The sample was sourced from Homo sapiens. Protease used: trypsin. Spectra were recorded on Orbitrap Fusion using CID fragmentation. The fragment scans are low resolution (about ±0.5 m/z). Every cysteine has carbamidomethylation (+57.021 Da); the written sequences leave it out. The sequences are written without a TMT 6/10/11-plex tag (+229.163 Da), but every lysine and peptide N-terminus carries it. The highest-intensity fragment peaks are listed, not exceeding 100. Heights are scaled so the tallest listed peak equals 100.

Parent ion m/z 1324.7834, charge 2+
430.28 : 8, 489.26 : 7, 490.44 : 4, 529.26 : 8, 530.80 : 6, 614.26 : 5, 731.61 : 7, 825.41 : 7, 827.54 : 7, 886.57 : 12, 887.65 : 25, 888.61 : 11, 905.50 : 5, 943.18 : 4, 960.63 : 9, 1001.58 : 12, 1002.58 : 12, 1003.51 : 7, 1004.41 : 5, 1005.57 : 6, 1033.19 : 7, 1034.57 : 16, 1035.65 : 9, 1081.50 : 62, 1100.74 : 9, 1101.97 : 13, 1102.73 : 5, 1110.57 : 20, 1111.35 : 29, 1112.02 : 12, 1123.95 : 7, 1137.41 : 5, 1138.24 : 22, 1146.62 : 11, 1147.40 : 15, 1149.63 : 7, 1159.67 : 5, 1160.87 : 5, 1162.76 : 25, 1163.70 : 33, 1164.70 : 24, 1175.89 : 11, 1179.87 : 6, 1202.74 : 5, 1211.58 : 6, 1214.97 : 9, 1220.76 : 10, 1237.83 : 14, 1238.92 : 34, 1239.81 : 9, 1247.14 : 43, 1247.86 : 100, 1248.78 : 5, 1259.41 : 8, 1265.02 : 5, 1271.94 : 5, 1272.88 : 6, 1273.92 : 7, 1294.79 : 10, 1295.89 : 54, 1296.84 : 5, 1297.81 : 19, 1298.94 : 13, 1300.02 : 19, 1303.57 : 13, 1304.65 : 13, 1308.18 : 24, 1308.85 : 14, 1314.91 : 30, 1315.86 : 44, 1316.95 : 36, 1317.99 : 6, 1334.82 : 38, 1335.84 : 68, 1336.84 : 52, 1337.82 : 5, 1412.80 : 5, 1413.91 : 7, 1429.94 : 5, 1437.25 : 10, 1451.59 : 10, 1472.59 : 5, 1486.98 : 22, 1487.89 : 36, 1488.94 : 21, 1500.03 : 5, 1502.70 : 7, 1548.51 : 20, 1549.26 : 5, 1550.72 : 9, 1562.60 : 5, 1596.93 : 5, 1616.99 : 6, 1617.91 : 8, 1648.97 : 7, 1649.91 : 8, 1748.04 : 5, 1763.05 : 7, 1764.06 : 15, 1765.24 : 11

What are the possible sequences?
AEVKFEGDTLVNRIELK (very high, 99%)

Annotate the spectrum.
precursor-H2O^2	1315.86
b8	1334.82
y9	1314.91
b6	1162.76
y5	887.65
y11	1486.98
y15^2	1110.57
y9-NH3	1297.81
y9-NH3+i	1298.94
y6	1001.58
b4	886.57
y5+i	888.61
y7	1100.74
b2	430.28
b3	529.26
y13	1763.05
y4	731.61
b7-NH3	1202.74
y10	1429.94
y10-NH3	1412.80

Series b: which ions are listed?
b2, b3, b4, b6 and b8.

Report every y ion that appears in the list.
y4, y5, y6, y7, y9, y10, y11, y13 and y15.

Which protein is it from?
Green fluorescent protein (GFP, P42212, Aequorea victoria), residues 110 to 126.